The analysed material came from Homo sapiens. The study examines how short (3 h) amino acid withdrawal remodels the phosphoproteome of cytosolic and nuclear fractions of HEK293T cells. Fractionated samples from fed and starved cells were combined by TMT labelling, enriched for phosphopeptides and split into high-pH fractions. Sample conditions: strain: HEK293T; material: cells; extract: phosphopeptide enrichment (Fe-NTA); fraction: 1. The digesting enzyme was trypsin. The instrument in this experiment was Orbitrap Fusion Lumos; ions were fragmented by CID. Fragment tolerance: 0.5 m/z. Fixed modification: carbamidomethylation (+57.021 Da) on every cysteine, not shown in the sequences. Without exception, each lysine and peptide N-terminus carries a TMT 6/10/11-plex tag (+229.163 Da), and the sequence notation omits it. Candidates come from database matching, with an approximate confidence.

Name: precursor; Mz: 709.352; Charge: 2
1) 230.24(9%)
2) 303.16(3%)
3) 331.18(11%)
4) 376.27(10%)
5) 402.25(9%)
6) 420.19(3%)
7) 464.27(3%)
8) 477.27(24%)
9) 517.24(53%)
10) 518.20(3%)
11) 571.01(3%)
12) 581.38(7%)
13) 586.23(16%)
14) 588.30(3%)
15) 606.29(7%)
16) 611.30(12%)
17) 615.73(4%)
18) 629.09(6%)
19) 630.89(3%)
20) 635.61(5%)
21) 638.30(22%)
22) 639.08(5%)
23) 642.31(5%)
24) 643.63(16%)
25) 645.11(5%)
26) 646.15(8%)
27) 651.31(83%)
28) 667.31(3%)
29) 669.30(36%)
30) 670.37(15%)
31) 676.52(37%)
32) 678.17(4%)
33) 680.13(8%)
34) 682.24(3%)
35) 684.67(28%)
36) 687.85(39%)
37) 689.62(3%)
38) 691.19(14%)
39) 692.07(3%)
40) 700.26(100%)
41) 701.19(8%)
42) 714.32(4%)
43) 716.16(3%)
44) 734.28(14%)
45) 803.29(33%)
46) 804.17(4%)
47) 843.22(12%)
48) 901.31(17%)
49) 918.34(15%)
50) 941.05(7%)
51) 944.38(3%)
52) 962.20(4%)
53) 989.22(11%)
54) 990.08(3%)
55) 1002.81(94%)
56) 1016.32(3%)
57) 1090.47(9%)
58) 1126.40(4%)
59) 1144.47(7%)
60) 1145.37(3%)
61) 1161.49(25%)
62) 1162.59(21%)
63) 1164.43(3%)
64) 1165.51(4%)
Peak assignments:
mz,ion
303.16,a1
331.18,b1
376.27,y1
402.25,b2
477.27,y2
517.24,b3
518.20,b3+i
586.23,b4-H3PO4
588.30,y3-H2O
606.29,y3
700.26,precursor-H2O^2
714.32,b5-H3PO4
734.28,y4
803.29,y5-H3PO4
804.17,y5-H3PO4+i
843.22,b6-H3PO4
901.31,y5
918.34,y6-H3PO4
944.38,b7-H3PO4
1016.32,y6
Top hit: TADS[Phospho]QETK (high, 99%)
PTMs: phosphorylation on S4
Protein: DNA replication licensing factor MCM3 (MCM3, P25205)
Species: Homo sapiens
Order taken from the database: none